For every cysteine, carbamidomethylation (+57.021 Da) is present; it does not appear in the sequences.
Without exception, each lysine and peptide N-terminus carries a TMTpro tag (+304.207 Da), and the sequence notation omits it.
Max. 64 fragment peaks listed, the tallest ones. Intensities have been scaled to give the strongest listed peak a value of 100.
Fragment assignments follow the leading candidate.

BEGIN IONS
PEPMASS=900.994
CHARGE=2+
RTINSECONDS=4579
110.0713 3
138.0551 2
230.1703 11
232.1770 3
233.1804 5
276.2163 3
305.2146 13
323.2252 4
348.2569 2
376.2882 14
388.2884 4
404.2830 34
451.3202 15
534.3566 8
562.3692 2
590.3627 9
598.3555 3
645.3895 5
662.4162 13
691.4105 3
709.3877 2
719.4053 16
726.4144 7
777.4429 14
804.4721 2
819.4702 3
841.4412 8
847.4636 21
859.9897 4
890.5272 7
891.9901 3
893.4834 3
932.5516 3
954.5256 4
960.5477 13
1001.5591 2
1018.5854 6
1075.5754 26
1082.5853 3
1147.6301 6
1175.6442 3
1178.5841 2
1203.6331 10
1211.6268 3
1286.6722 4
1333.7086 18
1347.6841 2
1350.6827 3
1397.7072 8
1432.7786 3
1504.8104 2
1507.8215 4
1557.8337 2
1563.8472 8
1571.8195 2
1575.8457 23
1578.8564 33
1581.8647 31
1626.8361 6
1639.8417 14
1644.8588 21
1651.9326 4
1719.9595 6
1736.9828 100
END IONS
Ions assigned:
m/z 404.2830: b1
m/z 1075.5754: b6
m/z 847.4636: b4
m/z 1333.7086: y8-CH4SO
m/z 719.4053: b3
m/z 451.3202: y1
m/z 376.2882: a1
m/z 777.4429: y4-CH4SO
m/z 662.4162: y3-CH4SO
m/z 305.2146: cleaved tag
m/z 960.5477: b5
m/z 1203.6331: b7
m/z 590.3627: b2
m/z 1397.7072: y8
m/z 841.4412: y4
m/z 534.3566: y2-CH4SO
m/z 726.4144: y3
m/z 890.5272: y5-CH4SO
m/z 1147.6301: y7-CH4SO
m/z 1018.5854: y6-CH4SO
m/z 1286.6722: b8-CH4SO
m/z 954.5256: y5
m/z 598.3555: y2
m/z 1175.6442: a7
m/z 1082.5853: y6
m/z 932.5516: a5
m/z 891.9901: prec-H2O^2
m/z 819.4702: a4
m/z 1211.6268: y7
m/z 691.4105: a3
m/z 709.3877: y3-NH3
m/z 562.3692: a2
Hits:
1. VWEQIDQM[Oxidation]K [0.99]
Modified residues: oxidation on M8
Calculated monoisotopic mass: 1799.9737 Da
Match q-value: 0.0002
Stretches of unproven order: none

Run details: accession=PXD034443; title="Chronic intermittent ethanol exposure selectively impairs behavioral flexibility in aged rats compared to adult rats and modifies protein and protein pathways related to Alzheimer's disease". The biological material was derived from Rattus norvegicus. Recorded for this sample: material: hippocampus; time: young adult (8 weeks old at start); tmt mix: ethanol gavage and water gavage rats; fraction: 3. The protease used was trypsin. Acquisition instrument: Q Exactive HF.